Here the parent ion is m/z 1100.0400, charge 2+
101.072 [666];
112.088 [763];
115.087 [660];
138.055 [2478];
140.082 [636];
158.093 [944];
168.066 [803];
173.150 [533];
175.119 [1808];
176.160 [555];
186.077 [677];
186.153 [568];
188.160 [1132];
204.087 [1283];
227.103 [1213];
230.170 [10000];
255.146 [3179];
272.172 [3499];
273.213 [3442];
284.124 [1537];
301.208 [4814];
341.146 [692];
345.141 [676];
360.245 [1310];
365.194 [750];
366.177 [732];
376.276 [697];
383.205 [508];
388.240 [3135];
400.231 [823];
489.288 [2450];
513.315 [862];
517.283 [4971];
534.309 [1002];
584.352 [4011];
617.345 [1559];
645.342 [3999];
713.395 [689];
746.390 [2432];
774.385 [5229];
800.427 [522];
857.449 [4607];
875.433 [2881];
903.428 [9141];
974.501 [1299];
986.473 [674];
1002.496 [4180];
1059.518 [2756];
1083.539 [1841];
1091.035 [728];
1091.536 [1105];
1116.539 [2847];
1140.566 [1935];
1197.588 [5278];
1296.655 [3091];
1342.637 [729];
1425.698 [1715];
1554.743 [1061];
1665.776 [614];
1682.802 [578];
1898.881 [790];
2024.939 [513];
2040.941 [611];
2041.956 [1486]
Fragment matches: 230.170 = whole tag, 903.428 = b6, 1197.588 = y12, 774.385 = b5, 517.283 = b3, 301.208 = b1, 857.449 = y8, 1002.496 = b7, 584.352 = y5, 645.342 = b4, 272.172 = y2, 273.213 = a1, 255.146 = y2-NH3, 388.240 = b2, 1296.655 = y13, 875.433 = a6, 1116.539 = b9, 1059.518 = b8, 489.288 = a3, 746.390 = a5, 1140.566 = y11, 1083.539 = y10, 175.119 = y1, 1425.698 = y14, 617.345 = a4, 284.124 = internal GPE, 360.245 = a2, 974.501 = a7, 227.103 = internal PE, 1091.536 = precursor-NH3^2, 1554.743 = y15, 158.093 = y1-NH3, 513.315 = y4, 400.231 = y3, 1898.881 = y18, 112.088 = immonium R-NH3, 1342.637 = b11, 1091.035 = precursor-H2O^2, 341.146 = internal GGPE, 713.395 = y6, 345.141 = internal SEQ, 101.072 = immonium Q, 1665.776 = y16-NH3, 1682.802 = y16, 800.427 = y7, 383.205 = y3-NH3
Match: (tmt)-ASEQEEVGGPEGSEALQPR (0.99)
Chemical formula: C88[13C]4H148N25[15N]O36
Monoisotopic mass: 2198.0654 Da
Precursor mass error: +0.0 ppm
Intensity explained: 88%
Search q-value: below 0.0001
From protein: Nucleolar protein 3 (Nol3, Q9D1X0)
Location: 130-148
Organism: Mus musculus
Order taken from the database: P10-E11

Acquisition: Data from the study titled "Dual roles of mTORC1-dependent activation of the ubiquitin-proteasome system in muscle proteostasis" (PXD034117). Derived from Mus musculus. Recorded for this sample: material: skeletal muscle. Proteins were digested with trypsin. MS instrument: Q Exactive HF.